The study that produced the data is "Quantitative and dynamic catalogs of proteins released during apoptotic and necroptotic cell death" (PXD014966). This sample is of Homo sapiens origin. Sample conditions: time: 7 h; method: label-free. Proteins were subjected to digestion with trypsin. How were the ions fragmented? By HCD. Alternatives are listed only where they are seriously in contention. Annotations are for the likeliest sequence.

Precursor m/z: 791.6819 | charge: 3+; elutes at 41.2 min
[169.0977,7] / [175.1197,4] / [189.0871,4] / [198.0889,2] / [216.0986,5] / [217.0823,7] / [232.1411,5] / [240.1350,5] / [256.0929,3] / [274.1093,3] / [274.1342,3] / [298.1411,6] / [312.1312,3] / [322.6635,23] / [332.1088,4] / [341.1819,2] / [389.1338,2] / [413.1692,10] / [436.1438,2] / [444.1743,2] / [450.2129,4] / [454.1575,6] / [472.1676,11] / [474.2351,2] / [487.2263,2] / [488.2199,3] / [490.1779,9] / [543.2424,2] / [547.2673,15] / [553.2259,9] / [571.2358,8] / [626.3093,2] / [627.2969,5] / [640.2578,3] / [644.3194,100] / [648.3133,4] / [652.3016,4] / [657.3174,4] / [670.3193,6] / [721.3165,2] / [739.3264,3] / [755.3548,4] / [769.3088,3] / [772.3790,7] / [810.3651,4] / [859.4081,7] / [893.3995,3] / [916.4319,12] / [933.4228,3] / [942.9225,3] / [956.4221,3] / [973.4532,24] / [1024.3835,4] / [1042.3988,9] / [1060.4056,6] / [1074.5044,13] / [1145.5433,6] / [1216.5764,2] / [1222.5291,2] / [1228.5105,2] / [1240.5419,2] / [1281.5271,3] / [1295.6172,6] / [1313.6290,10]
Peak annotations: 175.1197 [y1 +R], 232.1411 [y2 +G], 450.2129 [y4 +SM], 547.2673 [y5 +P], 274.1342 [y5^2+], 644.3194 [y6 +P], 322.6635 [y6^2+], 772.3790 [y7 +Q], 859.4081 [y8 +S], 916.4319 [y9 +G], 973.4532 [y10 +G], 487.2263 [y10^2+], 1074.5044 [y11 +T], 1145.5433 [y12 +A], 1216.5764 [y13 +A], 1313.6290 [y14 +P], 657.3174 [y14^2+], 217.0823 [b2 +SE], 332.1088 [b3 +D], 389.1338 [b4 +G], 490.1779 [b5 +T], 1060.4056 [b11], 1228.5105 [b13 +PA], 626.3093 [y6-H2O], 627.2969 [y6-NH3], 755.3548 [y7-NH3], 956.4221 [y10-NH3], 1295.6172 [y14-H2O], 648.3133 [y14-H2O^2+], 933.4228 [y20-H2O^2+], 472.1676 [b5-H2O], 640.2578 [b7-H2O], 769.3088 [b8-H2O], 1042.3988 [b11-H2O], 1281.5271 [b14-H2O], 189.0871 [a2], 169.0977 [int PA], 198.0889 [int SQ-H2O], 216.0986 [int SQ], 240.1350 [int PAA], 298.1411 [int PAE], 341.1819 [int TPAA], 413.1692 [int PAED], 571.2358 [int PAEDGT]
Best match: SEDGTPAEDGTPAATGGSQPPSMGR
Estimated probability: 99%
Molecular formula: C94H149N29O41S; Mass error: +2.2 ppm; Explained intensity: 85%